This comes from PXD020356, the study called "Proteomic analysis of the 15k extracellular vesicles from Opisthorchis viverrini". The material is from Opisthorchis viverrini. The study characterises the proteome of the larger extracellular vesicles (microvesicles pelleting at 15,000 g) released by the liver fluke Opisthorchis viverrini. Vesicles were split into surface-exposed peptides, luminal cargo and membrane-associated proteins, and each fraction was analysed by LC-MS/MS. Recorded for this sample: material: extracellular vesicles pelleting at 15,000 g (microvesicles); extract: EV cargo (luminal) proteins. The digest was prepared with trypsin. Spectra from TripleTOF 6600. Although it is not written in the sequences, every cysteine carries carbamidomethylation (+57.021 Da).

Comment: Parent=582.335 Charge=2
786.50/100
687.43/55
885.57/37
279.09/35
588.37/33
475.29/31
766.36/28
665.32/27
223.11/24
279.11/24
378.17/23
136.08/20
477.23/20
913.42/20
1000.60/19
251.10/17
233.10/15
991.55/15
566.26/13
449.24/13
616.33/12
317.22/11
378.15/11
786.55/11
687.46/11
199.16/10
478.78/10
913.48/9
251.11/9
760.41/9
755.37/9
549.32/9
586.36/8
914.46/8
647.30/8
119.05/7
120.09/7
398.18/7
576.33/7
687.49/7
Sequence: YDVVVLGTGLK
Confidence: 99%
Competing matches: none
PTMs: none; Elemental formula: C54H90N12O16; Bonds covered: 7 of 10; Protein: GDP dissociation inhibitor (X801_06348, A0A1S8WTQ2); Neutral mass: 1162.655 Da; Residues the ladder does not order: G7-T8, G9-K11
Peak annotations: imm Y 136.08 | a(2) 251.10 | b(2) 279.09 | y(3) 317.22 | b(3) 378.17 | a(4) 449.24 | y(5) 475.29 | b(4) 477.23 | y(6) 588.37 | y(7) 687.43 | y(8) 786.50 | y(9) 885.57 | y(10) 1000.60